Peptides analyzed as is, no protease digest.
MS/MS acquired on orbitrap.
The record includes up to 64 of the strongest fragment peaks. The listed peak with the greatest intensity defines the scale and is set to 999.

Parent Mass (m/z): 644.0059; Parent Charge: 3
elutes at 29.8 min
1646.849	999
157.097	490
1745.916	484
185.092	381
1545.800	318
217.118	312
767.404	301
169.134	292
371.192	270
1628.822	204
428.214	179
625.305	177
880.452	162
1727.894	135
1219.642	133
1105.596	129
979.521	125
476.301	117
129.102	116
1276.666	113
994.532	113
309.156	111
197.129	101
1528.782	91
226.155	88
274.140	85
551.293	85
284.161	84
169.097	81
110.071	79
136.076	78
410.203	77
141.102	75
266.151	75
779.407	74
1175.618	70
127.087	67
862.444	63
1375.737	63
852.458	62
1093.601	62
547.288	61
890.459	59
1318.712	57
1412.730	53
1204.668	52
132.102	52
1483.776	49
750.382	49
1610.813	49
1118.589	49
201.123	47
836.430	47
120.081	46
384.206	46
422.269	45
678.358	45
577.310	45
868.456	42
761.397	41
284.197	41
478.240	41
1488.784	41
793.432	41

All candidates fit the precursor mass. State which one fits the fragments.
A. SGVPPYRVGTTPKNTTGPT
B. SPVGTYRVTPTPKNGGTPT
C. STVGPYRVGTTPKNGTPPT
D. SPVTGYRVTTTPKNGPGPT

The answer is SPVTGYRVTTTPKNGPGPT, option D. Matching b and y ions: 2 for A, 7 for B, 4 for C and 14 for D.

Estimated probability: 99%
Peaks accounted for:
| m/z | ion |
|---|---|
| 1646.85 | y16+ |
| 157.10 | a2+ |
| 1745.92 | y17+ |
| 185.09 | b2+ |
| 1545.80 | y15+ |
| 217.12 | y2+ |
| 767.40 | y8+ |
| 169.13 | internal-PV-CO |
| 371.19 | y4+ |
| 428.21 | y5+ |
| 1727.89 | y17-H2O+ |
| 309.16 | internal-GPGP |
| 197.13 | internal-PV |
| 1528.78 | y15-NH3+ |
| 226.16 | internal-PK |
| 274.14 | y3+ |
| 551.29 | internal-PKNGPG |
| 284.16 | b3+ |
| 136.08 | immonium Y |
| 410.20 | y5-H2O+ |
| 266.15 | b3-H2O+ |
| 750.38 | y8-NH3+ |
| 201.12 | internal-VT |
| 384.21 | y8++ |
| 868.46 | y9+ |
| 761.40 | b7+ |
| 478.24 | internal-TGYR |
| 1488.78 | y14+ |